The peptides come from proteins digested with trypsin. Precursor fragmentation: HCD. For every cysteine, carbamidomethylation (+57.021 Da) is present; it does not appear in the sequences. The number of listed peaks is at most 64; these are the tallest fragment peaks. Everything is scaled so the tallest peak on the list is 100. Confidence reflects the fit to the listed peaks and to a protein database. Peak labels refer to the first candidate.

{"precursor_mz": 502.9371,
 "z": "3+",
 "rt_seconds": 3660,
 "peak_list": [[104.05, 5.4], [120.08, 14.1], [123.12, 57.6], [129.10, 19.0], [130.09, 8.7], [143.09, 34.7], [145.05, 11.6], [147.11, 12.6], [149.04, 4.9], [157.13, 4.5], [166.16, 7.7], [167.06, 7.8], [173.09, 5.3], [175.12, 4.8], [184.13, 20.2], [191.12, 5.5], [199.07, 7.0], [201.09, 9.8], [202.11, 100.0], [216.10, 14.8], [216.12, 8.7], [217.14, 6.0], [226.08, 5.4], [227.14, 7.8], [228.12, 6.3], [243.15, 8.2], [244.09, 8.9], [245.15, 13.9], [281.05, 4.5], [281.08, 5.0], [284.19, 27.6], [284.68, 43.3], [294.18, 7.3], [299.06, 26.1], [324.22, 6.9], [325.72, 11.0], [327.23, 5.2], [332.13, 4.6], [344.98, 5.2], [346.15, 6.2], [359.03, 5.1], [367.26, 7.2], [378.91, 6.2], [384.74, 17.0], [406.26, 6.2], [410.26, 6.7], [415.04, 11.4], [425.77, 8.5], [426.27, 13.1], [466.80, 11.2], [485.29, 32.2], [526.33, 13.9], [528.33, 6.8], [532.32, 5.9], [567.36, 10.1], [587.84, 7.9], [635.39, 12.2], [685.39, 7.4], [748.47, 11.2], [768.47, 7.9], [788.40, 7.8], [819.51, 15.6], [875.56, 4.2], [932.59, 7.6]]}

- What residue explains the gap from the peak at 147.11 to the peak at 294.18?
  That is a gap of 147.07, so it matches phenylalanine (F) (residue mass 147.07).

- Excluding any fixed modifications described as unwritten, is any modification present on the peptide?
  No, nothing to report.

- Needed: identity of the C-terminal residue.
  K = lysine.

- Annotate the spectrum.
  104.05: imm M, 120.08: imm F, 129.10: y1-H2O, 130.09: y1-NH3, 147.11: y1, 216.10: a2, 226.08: b2-H2O, 244.09: b2, 294.18: y2, 410.26: y7 2+, 466.80: y8 2+, 532.32: y9 2+, 587.84: y10-H2O 2+, 635.39: y5, 748.47: y6, 819.51: y7, 932.59: y8

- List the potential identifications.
  NEAEMLAINKVFK
ID confidence: high, 99%